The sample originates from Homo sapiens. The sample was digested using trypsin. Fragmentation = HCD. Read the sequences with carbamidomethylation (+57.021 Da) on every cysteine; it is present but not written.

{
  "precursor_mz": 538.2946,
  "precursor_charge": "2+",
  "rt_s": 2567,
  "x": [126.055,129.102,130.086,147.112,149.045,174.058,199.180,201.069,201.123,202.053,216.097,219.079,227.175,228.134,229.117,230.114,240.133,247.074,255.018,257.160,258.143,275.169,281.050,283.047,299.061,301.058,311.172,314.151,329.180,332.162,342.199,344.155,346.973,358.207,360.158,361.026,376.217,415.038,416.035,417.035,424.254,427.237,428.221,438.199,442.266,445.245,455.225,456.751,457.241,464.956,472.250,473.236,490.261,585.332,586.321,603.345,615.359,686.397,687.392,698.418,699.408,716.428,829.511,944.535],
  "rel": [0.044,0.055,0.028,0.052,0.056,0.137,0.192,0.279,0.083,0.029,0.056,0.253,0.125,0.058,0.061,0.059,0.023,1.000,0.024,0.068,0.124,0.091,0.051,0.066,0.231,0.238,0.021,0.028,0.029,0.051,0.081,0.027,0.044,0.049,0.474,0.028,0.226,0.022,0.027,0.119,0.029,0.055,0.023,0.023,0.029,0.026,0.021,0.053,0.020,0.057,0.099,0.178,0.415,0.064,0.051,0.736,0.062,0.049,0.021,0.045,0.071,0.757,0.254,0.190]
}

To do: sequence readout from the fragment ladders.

Precursor m/z 538.2946, charge 2+, neutral mass 1074.575 Da.

y ladder, starting at 19.018 for water plus a proton, read from the C-terminus:
y1 147.112: +128.094 = K
y2 275.169: +128.057 = Q
y3 376.217: +101.048 = T
y4 490.261: +114.044 = N
y5 603.345: +113.084 = L/I
y6 716.428: +113.083 = L/I
y7 829.511: +113.083 = L/I
y8 944.535: +115.024 = D
Remaining mass between the last y ion and MH+: 131.05 = M

b ladder, read from the N-terminal end, beginning with a proton (1.007):
b2 247.074: +246.067 = a gap (could be D + M, in either order)
b3 360.158: +113.084 = L/I
b4 473.236: +113.078 = L/I
b5 586.321: +113.085 = L/I

MDILINTQK, calculated mass 1074.574 Da, is the peptide that was matched. The masses do not tell L from I, so that choice is not read from the ladders.

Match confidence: secure, 99%
Peak annotations: 247.074 = b2, 716.428 = y6, 603.345 = y5, 360.158 = b3, 490.261 = y4, 829.511 = y7, 219.079 = a2, 376.217 = y3, 199.180 = internal-IL-CO, 944.535 = y8, 473.236 = b4, 227.175 = internal-IL, 258.143 = y2-NH3, 472.250 = y4-H2O, 275.169 = y2, 201.123 = internal-DI-CO, 342.199 = internal-DIL, 257.160 = y2-H2O, 585.332 = y5-H2O, 229.117 = internal-DI, 230.114 = internal-TQ, 228.134 = internal-IN, 216.097 = internal-NT, 129.102 = y1-H2O, 147.112 = y1, 332.162 = a3, 586.321 = b5, 358.207 = y3-H2O, 698.418 = y6-H2O, 329.180 = internal-INT, 442.266 = internal-LINT, 130.086 = y1-NH3, 344.155 = internal-NTQ, 445.245 = a4, 311.172 = internal-INT-H2O, 457.241 = internal-INTQ